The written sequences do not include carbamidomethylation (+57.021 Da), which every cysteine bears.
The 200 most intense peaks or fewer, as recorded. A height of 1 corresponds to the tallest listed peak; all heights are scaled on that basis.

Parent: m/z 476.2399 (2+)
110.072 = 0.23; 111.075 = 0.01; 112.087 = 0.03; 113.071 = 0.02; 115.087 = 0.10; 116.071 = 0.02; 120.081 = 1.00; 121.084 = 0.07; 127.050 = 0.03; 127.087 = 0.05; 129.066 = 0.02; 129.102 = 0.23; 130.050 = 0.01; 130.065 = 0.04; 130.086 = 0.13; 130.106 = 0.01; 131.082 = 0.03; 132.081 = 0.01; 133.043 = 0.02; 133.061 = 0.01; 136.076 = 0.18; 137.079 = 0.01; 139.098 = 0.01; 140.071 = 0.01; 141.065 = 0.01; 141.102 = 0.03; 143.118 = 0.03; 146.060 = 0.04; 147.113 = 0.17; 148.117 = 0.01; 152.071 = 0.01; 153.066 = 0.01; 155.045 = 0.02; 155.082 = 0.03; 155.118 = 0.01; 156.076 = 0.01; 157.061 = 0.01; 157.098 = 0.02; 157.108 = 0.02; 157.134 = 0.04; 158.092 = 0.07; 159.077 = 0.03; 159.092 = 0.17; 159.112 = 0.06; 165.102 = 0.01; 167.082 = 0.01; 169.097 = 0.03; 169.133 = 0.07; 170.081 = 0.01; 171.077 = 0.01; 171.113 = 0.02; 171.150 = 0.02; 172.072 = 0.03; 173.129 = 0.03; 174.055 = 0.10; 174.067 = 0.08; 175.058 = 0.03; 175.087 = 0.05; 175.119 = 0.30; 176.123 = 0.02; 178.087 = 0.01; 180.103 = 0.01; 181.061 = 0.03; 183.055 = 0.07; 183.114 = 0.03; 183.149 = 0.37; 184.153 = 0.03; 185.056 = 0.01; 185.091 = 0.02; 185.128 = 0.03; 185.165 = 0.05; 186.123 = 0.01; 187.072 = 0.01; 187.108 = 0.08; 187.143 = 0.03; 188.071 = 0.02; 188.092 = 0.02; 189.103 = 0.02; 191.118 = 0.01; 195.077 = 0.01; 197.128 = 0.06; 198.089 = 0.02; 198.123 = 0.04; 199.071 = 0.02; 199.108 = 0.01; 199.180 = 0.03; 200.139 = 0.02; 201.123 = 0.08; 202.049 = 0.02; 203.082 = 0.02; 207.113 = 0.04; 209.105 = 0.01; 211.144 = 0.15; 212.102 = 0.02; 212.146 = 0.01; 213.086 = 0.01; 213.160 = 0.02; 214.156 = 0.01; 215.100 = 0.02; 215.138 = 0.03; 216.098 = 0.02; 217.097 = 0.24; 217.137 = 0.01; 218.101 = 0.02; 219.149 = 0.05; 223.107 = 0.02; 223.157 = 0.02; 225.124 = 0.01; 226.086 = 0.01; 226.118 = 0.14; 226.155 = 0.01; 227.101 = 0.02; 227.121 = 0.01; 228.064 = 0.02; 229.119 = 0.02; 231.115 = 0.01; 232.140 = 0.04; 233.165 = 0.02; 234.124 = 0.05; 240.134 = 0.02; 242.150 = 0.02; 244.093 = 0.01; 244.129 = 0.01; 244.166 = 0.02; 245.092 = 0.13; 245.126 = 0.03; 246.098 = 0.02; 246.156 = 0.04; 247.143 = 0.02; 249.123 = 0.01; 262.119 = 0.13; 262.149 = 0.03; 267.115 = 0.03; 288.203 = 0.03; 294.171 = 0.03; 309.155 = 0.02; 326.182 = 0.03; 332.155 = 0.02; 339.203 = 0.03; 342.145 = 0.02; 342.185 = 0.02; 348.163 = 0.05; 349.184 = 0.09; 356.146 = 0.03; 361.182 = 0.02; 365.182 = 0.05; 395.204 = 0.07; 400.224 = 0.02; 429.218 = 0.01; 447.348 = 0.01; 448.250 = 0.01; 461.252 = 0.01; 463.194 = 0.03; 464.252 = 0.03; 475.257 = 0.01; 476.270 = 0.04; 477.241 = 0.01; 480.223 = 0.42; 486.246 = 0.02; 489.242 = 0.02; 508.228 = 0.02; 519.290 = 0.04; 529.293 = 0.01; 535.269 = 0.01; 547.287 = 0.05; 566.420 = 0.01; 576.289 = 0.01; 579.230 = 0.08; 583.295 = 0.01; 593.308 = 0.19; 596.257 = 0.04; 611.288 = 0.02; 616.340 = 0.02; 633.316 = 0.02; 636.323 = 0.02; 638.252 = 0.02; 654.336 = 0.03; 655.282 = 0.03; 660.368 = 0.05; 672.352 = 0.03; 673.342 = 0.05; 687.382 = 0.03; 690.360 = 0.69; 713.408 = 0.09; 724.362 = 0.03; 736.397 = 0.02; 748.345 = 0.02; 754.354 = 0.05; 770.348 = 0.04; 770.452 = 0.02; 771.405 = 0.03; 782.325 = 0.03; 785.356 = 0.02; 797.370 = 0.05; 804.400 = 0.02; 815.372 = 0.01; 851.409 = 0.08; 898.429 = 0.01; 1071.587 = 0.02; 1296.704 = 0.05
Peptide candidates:
1. FNPIMSSR (99%)
Mods: none
Chemical formula: C41H66N12O12S
Calculated mass: 950.4644 Da
Intensity explained: 34%
Observed mass: 950.465 Da
Order not shown by the fragments: none
Peaks accounted for: 112.087 imm(R-NH3); 120.081 imm(F); 121.084 imm(F) M+1; 157.108 y1-H2O; 158.092 y1-NH3; 175.119 y1; 176.123 y1 M+1; 234.124 a2; 245.092 b2-NH3; 245.126 y2-NH3; 246.098 b2-NH3 M+1; 262.119 b2; 262.149 y2; 332.155 y3-NH3; 342.145 b3-NH3; 342.185 internal PIM; 349.184 y3; 429.218 internal PIMS; 463.194 y4-NH3; 480.223 y4; 593.308 y5; 672.352 y6-H2O; 690.360 y6; 804.400 y7

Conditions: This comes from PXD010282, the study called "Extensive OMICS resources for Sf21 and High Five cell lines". Organisms in this study: Spodoptera frugiperda and Trichoplusia ni. Sample conditions: strain: Sf21; material: cells; extract: tryptic peptides, high pH reversed-phase prefractionated; method: MaxQuant Andromeda peak list, HCD FTMS. Protease used: trypsin. Where isotope peaks gave a fragment's charge, it was converted to its singly charged m/z.